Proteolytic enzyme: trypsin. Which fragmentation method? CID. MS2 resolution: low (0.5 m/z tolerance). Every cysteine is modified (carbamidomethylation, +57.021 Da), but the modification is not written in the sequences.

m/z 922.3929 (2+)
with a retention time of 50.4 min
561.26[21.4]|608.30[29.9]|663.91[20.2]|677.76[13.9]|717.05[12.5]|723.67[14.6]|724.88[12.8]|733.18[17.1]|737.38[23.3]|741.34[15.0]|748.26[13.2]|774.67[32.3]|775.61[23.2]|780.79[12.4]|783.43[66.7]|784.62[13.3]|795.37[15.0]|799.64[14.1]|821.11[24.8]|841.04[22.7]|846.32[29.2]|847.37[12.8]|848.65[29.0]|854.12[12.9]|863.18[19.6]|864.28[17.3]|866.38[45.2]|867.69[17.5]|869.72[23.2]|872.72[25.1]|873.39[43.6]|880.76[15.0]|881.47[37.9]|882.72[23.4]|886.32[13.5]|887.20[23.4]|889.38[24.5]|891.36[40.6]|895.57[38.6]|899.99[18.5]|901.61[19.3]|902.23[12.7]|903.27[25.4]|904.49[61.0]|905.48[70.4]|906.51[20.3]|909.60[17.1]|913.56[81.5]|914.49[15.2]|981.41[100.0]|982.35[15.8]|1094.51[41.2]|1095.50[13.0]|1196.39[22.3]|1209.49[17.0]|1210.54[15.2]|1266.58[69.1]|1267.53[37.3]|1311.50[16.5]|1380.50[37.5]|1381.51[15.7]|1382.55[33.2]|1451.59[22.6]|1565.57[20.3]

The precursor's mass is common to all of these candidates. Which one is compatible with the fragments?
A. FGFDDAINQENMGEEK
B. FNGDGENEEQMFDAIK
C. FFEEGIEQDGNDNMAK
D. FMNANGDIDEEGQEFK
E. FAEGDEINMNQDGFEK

FMNANGDIDEEGQEFK, option D. Matches (b and y ions) = 3 for A, 4 for B, 8 for C, 13 for D and 2 for E.

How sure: firm
Fragment matches: 981.41 [y8], 913.56 [precursor-H2O(2+)], 1266.58 [y11], 783.43 [y14(2+)], 866.38 [y7], 1094.51 [y9], 1380.50 [y12], 1267.53 [y11 isotope], 608.30 [y5], 846.32 [b8-NH3], 737.38 [y6], 1451.59 [y13], 561.26 [b5-NH3], 1565.57 [y14], 733.18 [b7-NH3], 1209.49 [y10], 982.35 [y8 isotope], 1381.51 [y12 isotope], 1210.54 [y10 isotope], 1095.50 [y9 isotope], 847.37 [b8-NH3 isotope]